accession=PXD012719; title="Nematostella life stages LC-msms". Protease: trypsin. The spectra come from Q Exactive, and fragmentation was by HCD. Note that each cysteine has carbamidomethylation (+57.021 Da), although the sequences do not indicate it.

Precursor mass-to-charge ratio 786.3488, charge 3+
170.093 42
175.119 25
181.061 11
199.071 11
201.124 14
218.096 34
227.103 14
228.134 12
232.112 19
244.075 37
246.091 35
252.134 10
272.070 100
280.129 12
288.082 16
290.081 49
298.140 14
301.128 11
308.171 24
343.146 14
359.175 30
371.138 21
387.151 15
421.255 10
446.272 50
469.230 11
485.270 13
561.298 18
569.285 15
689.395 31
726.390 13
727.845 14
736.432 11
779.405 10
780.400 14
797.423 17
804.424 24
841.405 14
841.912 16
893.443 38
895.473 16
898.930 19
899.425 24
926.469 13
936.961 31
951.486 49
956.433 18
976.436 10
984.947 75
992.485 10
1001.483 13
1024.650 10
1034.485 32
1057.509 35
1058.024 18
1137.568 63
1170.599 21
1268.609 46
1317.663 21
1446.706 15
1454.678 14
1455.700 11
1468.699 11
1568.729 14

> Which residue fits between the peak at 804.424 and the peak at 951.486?
The observed gap, 147.062, agrees with the residue mass of phenylalanine (F), 147.068.

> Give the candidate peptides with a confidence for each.
ECVGDDINWMWFDKDGTLR (very high)

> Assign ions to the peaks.
175.12	y1+
228.13	internal IN
272.07	b2-H2O+
288.08	internal GDD
290.08	b2+
301.13	internal NW
371.14	b3-H2O+
387.15	internal VGDD
446.27	y4+
561.30	y5+
569.29	y9++
689.40	y6+
727.85	y11++
804.42	y7+
841.41	y13++
841.91	y13++ iso1
898.93	y14++
899.43	y14++ iso1
951.49	y8+
956.43	y15++
976.44	y16-NH3++
984.95	y16++
1034.49	y17++
1137.57	y9+
1268.61	y10+
1454.68	y11+
1568.73	y12+

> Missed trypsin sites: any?
Missed cleavage count: 1; located after K14.

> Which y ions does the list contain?
y1, y4, y5, y6, y7, y8, y9, y10, y11, y12, y13, y14, y15, y16 and y17.

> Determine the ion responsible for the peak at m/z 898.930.
The peak at m/z 898.930 belongs to y14++, i.e. the last 14 residues (DINWMWFDKDGTLR), charge 2+.

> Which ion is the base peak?
m/z 272.070 is due to b2-H2O+, that is, the first 2 residues (EC), charge 1+ after loss of water.